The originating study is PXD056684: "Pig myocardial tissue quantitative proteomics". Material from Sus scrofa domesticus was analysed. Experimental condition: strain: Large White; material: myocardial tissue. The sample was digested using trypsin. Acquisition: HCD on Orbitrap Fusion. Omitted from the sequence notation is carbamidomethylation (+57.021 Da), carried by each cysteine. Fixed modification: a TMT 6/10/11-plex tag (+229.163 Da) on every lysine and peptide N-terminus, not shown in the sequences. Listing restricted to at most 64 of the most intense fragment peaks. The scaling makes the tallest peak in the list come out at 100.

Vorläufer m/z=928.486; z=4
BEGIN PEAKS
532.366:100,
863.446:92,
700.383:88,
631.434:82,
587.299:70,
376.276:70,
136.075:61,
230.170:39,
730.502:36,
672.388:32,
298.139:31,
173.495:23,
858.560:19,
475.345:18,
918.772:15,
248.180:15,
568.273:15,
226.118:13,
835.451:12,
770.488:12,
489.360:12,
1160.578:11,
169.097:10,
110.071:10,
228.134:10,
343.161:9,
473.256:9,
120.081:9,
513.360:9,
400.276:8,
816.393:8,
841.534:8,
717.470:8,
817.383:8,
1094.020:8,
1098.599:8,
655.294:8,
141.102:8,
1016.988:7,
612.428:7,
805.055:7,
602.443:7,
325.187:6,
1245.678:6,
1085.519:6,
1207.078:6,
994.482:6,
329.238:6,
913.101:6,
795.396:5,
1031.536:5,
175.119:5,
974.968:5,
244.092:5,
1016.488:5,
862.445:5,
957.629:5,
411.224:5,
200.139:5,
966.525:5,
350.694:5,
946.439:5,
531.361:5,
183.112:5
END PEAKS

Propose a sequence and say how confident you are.
  GGENIYPAELEDFFHTHPQVQDVQVVGVK, 99%

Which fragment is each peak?
y3: 532.37
b6: 863.45
b5: 700.38
y4: 631.43
b4: 587.30
y1: 376.28
immonium Y: 136.08
cleaved tag: 230.17
y5: 730.50
a5: 672.39
internal PAE: 298.14
y6: 858.56
y2: 475.35
b22+++: 918.77
internal PQVQD: 568.27
internal PQ: 226.12
a6: 835.45
b9: 1160.58
internal PA: 169.10
immonium H: 110.07
internal NI: 228.13
internal VQD: 343.16
b3: 473.26
immonium F: 120.08
y6-NH3: 841.53
b17++: 1094.02
internal PAELED: 655.29
internal PA-CO: 141.10
b16-H2O++ M+1: 1016.99
internal PQV: 325.19
b24+++: 994.48
b8: 1031.54
b15++: 974.97
internal EN: 244.09
b16-H2O++: 1016.49
y7: 957.63
internal PAEL: 411.22
internal NI-CO: 200.14
Likely also present: VALVTASTDGIGLAIAR, 2+, precursor 929.05. Ions: y1 175.12, b2 400.28, b3 513.36, b4 612.43, y8 770.49, y13 1245.68